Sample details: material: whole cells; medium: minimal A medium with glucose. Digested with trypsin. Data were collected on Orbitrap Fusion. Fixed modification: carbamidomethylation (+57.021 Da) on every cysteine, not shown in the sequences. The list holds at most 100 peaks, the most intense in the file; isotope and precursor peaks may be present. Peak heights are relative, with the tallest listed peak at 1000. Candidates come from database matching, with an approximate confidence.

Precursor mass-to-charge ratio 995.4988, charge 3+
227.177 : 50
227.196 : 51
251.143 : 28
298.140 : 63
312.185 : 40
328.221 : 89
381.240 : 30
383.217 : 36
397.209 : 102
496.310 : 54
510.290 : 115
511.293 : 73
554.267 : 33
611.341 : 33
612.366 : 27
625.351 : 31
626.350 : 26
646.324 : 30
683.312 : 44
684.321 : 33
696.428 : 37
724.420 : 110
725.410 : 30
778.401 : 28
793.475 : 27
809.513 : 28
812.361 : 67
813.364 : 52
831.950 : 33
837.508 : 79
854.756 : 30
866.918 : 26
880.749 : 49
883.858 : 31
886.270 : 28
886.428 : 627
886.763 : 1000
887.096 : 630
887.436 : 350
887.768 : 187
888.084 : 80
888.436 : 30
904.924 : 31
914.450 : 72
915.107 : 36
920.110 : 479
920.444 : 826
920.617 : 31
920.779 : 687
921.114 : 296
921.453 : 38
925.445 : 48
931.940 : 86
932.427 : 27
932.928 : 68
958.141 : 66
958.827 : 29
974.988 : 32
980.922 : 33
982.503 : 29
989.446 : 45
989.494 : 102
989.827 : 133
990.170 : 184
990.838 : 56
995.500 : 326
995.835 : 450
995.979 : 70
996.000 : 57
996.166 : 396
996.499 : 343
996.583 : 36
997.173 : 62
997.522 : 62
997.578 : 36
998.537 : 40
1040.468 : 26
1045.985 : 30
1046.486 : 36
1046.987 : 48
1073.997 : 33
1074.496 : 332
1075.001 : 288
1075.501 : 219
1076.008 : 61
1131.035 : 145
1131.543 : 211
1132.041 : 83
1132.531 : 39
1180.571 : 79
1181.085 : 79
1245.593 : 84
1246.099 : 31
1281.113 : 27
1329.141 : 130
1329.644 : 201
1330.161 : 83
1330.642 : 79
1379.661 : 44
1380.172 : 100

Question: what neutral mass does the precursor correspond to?
2983.475 Da = 3 × (m/z − 1.00728).

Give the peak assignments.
{"383.217": "y3", "683.312": "y6", "812.361": "y7", "925.445": "y8", "1040.468": "y9", "931.940": "y17++", "989.446": "y18++", "1045.985": "y19++", "1074.496": "y20++", "1131.035": "y21++", "1180.571": "y22++", "1329.141": "y25++", "886.428": "y25+++", "1379.661": "y26++", "920.110": "y26+++", "227.177": "b2", "328.221": "b3", "496.310": "b5", "625.351": "b6", "724.420": "b7", "837.508": "b8", "980.922": "y18-NH3++", "696.428": "a7", "809.513": "a8", "989.494": "parent-H2O+++", "995.500": "parent+++", "298.140": "internal PAE", "397.209": "internal PAEV", "510.290": "internal PAEVI", "511.293": "internal PAEVI isotope", "626.350": "b6 isotope", "684.321": "y6 isotope", "813.364": "y7 isotope", "886.763": "y25+++ isotope", "887.096": "y25+++ 2nd isotope", "887.436": "y25+++ 3rd isotope", "920.444": "y26+++ isotope", "920.779": "y26+++ 2nd isotope", "921.114": "y26+++ 3rd isotope", "989.827": "parent-H2O+++ isotope", "990.170": "parent-H2O+++ 2nd isotope", "995.835": "parent+++ isotope", "996.166": "parent+++ 2nd isotope", "996.499": "parent+++ 3rd isotope", "1046.486": "y19++ isotope", "1046.987": "y19++ 2nd isotope", "1075.001": "y20++ isotope", "1075.501": "y20++ 2nd isotope", "1076.008": "y20++ 3rd isotope", "1131.543": "y21++ isotope", "1132.041": "y21++ 2nd isotope", "1329.644": "y25++ isotope", "1380.172": "y26++ isotope"}

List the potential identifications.
LITPAEVIGIN[Deamidated]GAEHVESLDIEENGAHR
Match probability: 90%
Lower-ranked matches: none in contention